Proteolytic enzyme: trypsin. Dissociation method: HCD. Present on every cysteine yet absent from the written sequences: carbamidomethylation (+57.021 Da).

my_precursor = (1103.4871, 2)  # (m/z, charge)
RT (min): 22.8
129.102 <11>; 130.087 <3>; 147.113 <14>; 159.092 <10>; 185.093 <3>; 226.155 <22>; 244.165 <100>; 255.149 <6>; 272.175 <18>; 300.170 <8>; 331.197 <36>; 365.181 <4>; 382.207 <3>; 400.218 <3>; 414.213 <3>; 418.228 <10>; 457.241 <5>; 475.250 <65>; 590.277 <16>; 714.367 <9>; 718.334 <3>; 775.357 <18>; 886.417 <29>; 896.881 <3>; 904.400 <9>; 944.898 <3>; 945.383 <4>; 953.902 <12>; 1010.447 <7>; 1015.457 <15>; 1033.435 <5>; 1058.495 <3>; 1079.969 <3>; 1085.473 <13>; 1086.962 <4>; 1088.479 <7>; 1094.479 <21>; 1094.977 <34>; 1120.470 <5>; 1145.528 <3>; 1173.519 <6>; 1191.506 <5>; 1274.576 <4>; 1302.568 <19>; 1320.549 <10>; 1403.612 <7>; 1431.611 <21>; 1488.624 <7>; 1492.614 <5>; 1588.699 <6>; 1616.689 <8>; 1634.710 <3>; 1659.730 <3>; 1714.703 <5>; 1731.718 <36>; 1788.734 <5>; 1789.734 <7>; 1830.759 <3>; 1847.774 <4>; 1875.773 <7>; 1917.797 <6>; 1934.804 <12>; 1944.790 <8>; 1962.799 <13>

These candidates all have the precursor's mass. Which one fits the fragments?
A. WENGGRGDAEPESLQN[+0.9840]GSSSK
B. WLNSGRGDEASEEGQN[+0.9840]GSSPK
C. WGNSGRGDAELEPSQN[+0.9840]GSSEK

Candidate B. Matches among the b and y ions: 2 for A, 31 for B and 2 for C.

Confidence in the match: 99%
Matched peaks: y1-H2O at 129.102, y1-NH3 at 130.087, y1 at 147.113, imm(W) at 159.092, int SP at 185.093, y2-H2O at 226.155, y2 at 244.165, a2 at 272.175, b2 at 300.170, y3 at 331.197, y4-H2O at 400.218, b3 at 414.213, y4 at 418.228, y5-H2O at 457.241, y5 at 475.250, y6 at 590.277, b6 at 714.367, y7 at 718.334, y8 at 775.357, b8 at 886.417, y18++ at 896.881, y9 at 904.400, y19-H2O++ at 944.898, y19-NH3++ at 945.383, y19++ at 953.902, y20++ at 1010.447, b9 at 1015.457, y10 at 1033.435, p-H2O++ at 1094.479, p-NH3++ at 1094.977, y11 at 1120.470, a11 at 1145.528, b11 at 1173.519, y12 at 1191.506, a12 at 1274.576, b12 at 1302.568, y13 at 1320.549, a13 at 1403.612, b13 at 1431.611, b14 at 1488.624, y15 at 1492.614, a15 at 1588.699, b15 at 1616.689, b16-NH3 at 1714.703, b16 at 1731.718, b17 at 1788.734, b17 M+1 at 1789.734, a18 at 1847.774, b18 at 1875.773, a19 at 1934.804, b19-H2O at 1944.790, b19 at 1962.799